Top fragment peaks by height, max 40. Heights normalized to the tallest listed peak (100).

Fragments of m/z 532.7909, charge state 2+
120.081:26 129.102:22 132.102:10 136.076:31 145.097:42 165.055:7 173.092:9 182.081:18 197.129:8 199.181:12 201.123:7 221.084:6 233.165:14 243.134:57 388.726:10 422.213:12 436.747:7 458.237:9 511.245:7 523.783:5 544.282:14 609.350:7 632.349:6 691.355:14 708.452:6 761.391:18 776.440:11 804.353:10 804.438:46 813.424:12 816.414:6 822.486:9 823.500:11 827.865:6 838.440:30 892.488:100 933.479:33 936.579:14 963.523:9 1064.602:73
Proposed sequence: TASQRFIEL
Conf.: almost certain
Modifications: none; Chemical formula: C47H77N13O15; Precursor mass error: +1.0 ppm; Backbone bonds with an ion: 6 of 8; Protein match: RNA polymerase II elongation factor ELL3 (ELL3, Q9HB65); Location: 323-331; Species: Homo sapiens; Precursor neutral mass: 1063.567 Da
Assigned peaks:
y7: 892.488
y2-H2O: 243.134
b7: 804.438
a2: 145.097
b8: 933.479
immonium F: 120.081
b5: 544.282
b6: 691.355
a7: 776.440
y1: 132.102
b8-H2O++: 458.237
b2: 173.092
y8: 963.523
p-H2O++: 523.783

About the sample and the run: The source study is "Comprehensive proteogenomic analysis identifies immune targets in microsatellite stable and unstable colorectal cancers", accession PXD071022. The sample analysed here came from Homo sapiens. The sample: material: primary tumor tissue (colon); clinical group: colorectal adenocarcinoma; extract: HLA class I peptides (W6/32 immunoprecipitation). The samples were not digested with a protease. Tandem mass spectra were obtained on Orbitrap Ascend.